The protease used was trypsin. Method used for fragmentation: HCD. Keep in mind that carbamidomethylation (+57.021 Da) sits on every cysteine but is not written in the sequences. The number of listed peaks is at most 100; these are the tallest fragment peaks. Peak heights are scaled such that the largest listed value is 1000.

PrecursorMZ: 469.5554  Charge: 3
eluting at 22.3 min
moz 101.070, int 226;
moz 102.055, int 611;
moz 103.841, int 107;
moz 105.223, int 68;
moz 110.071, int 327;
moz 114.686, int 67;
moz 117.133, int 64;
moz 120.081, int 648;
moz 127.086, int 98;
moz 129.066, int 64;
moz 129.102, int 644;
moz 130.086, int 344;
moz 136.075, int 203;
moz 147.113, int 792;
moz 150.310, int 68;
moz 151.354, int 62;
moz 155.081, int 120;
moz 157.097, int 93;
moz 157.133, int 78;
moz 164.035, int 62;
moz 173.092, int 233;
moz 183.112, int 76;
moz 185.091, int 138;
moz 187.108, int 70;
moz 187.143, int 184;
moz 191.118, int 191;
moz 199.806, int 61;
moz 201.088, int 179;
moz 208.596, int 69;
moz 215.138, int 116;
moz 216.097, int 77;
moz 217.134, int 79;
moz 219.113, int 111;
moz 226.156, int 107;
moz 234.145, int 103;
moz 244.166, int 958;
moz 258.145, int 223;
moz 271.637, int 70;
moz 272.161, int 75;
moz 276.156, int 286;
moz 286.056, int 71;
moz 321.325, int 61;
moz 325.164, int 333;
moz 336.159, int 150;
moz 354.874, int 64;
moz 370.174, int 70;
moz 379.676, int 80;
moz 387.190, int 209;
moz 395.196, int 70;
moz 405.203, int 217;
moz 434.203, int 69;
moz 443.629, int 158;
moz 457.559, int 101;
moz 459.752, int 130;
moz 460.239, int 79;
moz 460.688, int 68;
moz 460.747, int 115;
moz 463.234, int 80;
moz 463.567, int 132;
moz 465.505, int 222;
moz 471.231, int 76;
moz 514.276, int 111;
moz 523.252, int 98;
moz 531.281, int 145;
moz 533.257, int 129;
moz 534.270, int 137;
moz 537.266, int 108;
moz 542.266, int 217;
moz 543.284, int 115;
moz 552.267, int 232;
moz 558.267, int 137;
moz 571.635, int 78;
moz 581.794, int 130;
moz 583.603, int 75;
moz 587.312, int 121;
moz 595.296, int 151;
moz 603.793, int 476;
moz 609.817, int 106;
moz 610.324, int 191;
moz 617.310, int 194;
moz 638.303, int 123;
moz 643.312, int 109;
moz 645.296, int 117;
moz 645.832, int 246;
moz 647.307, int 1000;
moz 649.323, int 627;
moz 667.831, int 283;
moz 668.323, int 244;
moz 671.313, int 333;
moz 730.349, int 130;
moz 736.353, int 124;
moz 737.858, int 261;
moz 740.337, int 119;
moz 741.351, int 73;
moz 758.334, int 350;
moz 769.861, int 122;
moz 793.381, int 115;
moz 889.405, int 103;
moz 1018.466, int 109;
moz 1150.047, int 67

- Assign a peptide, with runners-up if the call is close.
  - [+42.0106]-ASGRGAESPFEEK: confident, 99%

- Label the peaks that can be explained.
  101.070,internal GA-CO
102.055,imm. E
120.081,imm. F
129.066,internal GA
129.102,y1-H2O
130.086,y1-NH3
147.113,y1
157.097,internal SP-CO
173.092,a2
185.091,internal SP
201.088,b2
258.145,y2-H2O
271.637,b6++
276.156,y2
325.164,y5++
336.159,b7++
379.676,b8++
387.190,y3-H2O
405.203,y3
471.231,b5
514.276,a6
542.266,b6
552.267,y4
603.793,y11++
638.303,y12-H2O++
643.312,a7
647.307,y12++
649.323,y5
671.313,b7
736.353,y6
740.337,b8-H2O

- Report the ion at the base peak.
  The peak at m/z 647.307 is the ion y12++, which here means the last 12 residues (SGRGAESPFEEK), charge 2+.